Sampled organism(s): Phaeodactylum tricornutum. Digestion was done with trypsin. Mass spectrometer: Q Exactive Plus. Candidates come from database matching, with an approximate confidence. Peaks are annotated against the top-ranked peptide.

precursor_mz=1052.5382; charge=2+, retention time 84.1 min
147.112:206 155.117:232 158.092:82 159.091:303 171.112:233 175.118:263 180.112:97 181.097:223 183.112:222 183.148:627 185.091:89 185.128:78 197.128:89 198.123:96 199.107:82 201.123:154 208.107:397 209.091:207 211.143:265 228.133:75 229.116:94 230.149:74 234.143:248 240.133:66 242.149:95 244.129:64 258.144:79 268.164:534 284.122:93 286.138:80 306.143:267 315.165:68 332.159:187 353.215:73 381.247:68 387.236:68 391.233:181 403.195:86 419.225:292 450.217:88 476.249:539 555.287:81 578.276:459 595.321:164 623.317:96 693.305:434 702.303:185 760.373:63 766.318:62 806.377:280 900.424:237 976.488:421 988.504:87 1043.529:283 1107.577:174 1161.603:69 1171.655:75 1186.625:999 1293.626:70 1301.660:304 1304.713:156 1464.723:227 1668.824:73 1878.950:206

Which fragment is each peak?
147.112 (y1), 234.143 (y2), 450.217 (y4), 578.276 (y6), 693.305 (y7), 806.377 (y8), 976.488 (y10), 1186.625 (y12), 1301.660 (y13), 1464.723 (y14), 1668.824 (y16), 1878.950 (y18), 988.504 (y19++), 208.107 (b2-H2O), 209.091 (b2-NH3), 306.143 (b3-NH3), 419.225 (b4-NH3), 476.249 (b5-NH3), 623.317 (b6-NH3), 900.424 (b8-H2O), 198.123 (a2), 1043.529 (precursor-H2O++), 171.112 (internal LG), 183.148 (internal PL-CO), 201.123 (internal LD-CO), 211.143 (internal PL), 229.116 (internal LD), 268.164 (internal PLG), 286.138 (internal LDG), 381.247 (internal PLGL)

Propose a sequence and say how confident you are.
QPPLGFYDPLGLLDGASESK (firm)